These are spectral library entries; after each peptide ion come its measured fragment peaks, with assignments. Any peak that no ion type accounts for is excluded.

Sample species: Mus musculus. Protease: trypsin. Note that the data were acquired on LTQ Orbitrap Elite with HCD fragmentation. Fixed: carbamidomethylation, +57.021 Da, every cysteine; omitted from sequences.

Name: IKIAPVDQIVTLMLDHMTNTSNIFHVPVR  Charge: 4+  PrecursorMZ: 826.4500
(120.080, 87) (F immonium)
(169.097, 78) (int. AP)
(169.133, 254) (b3-H2O++)
(175.118, 115) (y1)
(197.128, 158) (int. PV)
(228.134, 153) (int. NI)
(242.186, 689) (b2)
(244.093, 84) (int. DQ)
(304.187, 137) (y5++)
(312.155, 212) (int. PVD)
(313.224, 293) (int. KIA)
(337.260, 135) (b3-H2O)
(341.219, 718) (int. QIV)
(355.271, 454) (b3)
(371.240, 703) (y3)
(377.723, 83) (y6++)
(426.308, 323) (b4)
(440.214, 259) (int. PVDQ)
(470.309, 295) (y4)
(553.299, 290) (int. PVDQI)
(607.368, 426) (y5)
(652.368, 141) (int. PVDQIV)
(692.872, 101) (y12++)
(754.437, 482) (y6)
(758.390, 79) (y13++)
(798.182, 129) (y28++++)
(798.430, 350) (y28++++ isotope)
(798.683, 247) (y28++++ 2nd isotope)
(865.517, 82) (b8)
(867.520, 91) (y7)
(884.435, 201) (y15++)
(894.470, 104) (y23+++)
(940.975, 168) (y16++)
(959.832, 999) (y25+++)
(981.568, 93) (y8)
(983.513, 461) (y26+++)
(1006.500, 326) (y17++)
(1021.212, 126) (y27+++)
(1063.041, 195) (y18++)
(1068.594, 150) (y9)
(1113.567, 478) (y19++)
(1154.591, 117) (y20-NH3++)
(1163.100, 652) (y20++)
(1218.639, 109) (b22++)
(1219.641, 300) (y21++)
(1275.176, 79) (b23++)
(1283.677, 140) (y11)
(1341.188, 297) (y23++)
(1384.733, 144) (y12)
(1439.249, 88) (y25++)
(1515.788, 83) (y13)
Posterior probability: 99%